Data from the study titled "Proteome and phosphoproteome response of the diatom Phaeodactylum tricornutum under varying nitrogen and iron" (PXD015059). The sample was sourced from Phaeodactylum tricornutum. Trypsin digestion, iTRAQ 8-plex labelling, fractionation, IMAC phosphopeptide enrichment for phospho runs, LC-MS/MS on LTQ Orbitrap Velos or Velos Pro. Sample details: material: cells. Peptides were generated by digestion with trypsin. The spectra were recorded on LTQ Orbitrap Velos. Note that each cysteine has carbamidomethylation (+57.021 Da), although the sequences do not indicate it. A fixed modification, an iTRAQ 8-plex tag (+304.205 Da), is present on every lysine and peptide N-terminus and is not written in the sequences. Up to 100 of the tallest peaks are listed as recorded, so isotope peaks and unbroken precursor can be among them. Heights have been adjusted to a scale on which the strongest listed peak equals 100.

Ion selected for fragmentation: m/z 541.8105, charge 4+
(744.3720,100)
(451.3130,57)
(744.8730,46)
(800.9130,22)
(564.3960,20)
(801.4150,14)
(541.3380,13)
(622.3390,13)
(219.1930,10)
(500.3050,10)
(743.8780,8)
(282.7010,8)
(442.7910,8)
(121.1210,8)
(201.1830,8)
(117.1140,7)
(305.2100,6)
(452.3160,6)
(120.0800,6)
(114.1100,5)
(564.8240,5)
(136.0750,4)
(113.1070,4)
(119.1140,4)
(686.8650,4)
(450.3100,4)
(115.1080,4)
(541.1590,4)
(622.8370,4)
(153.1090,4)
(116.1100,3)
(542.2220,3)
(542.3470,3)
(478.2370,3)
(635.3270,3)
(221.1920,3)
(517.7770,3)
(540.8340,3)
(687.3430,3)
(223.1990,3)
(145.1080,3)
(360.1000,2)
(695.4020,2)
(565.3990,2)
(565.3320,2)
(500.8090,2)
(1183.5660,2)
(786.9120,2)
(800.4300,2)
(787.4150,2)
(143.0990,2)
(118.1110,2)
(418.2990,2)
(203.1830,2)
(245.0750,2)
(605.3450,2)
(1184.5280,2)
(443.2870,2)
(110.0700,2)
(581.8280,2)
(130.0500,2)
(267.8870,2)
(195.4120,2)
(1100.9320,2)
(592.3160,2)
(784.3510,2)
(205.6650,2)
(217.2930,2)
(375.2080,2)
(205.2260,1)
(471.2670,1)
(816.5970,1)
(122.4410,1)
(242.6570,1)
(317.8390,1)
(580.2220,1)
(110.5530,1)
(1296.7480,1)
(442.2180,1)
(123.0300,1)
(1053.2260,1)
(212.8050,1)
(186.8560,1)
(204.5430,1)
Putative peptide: FKDEDEDLIK (0.99)
PTMs: only the fixed ones; Chemical formula: C76[13C]21H158N21[15N]3O30; Monoisotopic mass: 2163.2191 Da; Error: -2.9 ppm; Share of listed intensity explained: 71%; Species: Phaeodactylum tricornutum; Observed mass: 2163.213 Da
Assignments: 744.3720: b7++; 451.3130: y1; 744.8730: b7++ iso1; 800.9130: b8++; 564.3960: y2; 801.4150: b8++ iso1; 622.3390: b5++; 500.3050: b3++; 282.7010: y2++; 442.7910: b2++; 121.1210: tag reporter; 117.1140: tag reporter; 305.2100: cleaved tag; 452.3160: y1 iso1; 114.1100: tag reporter; 564.8240: b4++; 113.1070: tag reporter; 119.1140: tag reporter; 686.8650: b6++; 115.1080: tag reporter; 622.8370: b5++ iso1; 116.1100: tag reporter; 360.1000: DED internal; 565.3990: y2 iso1; 500.8090: b3++ iso1; 118.1110: tag reporter; 245.0750: DE internal